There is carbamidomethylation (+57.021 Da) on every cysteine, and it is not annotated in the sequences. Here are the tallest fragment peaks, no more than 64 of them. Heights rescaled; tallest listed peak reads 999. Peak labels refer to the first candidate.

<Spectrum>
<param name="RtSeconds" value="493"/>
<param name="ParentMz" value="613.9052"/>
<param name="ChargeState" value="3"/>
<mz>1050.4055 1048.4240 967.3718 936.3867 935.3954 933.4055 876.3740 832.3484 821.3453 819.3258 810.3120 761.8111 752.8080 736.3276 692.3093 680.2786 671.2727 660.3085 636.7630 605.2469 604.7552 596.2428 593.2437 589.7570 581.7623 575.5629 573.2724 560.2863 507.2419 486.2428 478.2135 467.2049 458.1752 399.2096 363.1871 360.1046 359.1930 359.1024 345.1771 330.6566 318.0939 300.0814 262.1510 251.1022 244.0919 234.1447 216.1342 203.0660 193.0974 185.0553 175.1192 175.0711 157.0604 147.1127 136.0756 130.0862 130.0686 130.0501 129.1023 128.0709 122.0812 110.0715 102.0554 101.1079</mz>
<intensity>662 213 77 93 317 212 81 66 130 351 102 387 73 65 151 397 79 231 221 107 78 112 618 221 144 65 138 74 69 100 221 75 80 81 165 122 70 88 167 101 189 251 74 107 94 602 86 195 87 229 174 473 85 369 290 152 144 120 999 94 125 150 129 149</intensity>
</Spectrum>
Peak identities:
102.0554	imm(E)
110.0715	imm(H)
136.0756	imm(Y)
175.0711	a(2)
175.1192	y(1)
185.0553	b(2)-H2O
203.0660	b(2)
251.1022	internal YS
262.1510	y(2)
300.0814	b(3)-H2O
318.0939	b(3)
330.6566	y(6)++
399.2096	y(3)
467.2049	y(9)++
486.2428	y(4)
573.2724	y(5)
575.5629	y(16)+++
593.2437	y(11)++
636.7630	y(12)++
660.3085	y(6)
671.2727	y(13)-H2O++
680.2786	y(13)++
752.8080	y(14)-H2O++
761.8111	y(14)++
810.3120	y(15)-H2O++
819.3258	y(15)++
876.3740	y(8)
933.4055	y(9)
1048.4240	y(10)
Proposed peptide: DSDYSSHDGSESSSHSR
ID confidence: confident, 99%
Modifications: none | Elemental formula: C70H102N24O35 | Calculated monoisotopic mass: 1838.6939 Da | Backbone bonds with an ion: 15 of 16 | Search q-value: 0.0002 | Protein: mitogen-activated protein kinase kinase kinase (AXG93_868s1470, A0A176VK30) | Location: 38-54

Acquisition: Origin (species): Marchantia polymorpha. Conditions of this sample: run type: fraction series; material: thallus with rhizoids; pooled conditions: Tak-1, Tak-2, Mpfer-1, Mpmri-1; extract: strong cation exchange fractionation; fraction: SCX fraction 6. The proteins were cleaved with trypsin. The instrument in this experiment was Q Exactive Plus; ions were fragmented by HCD.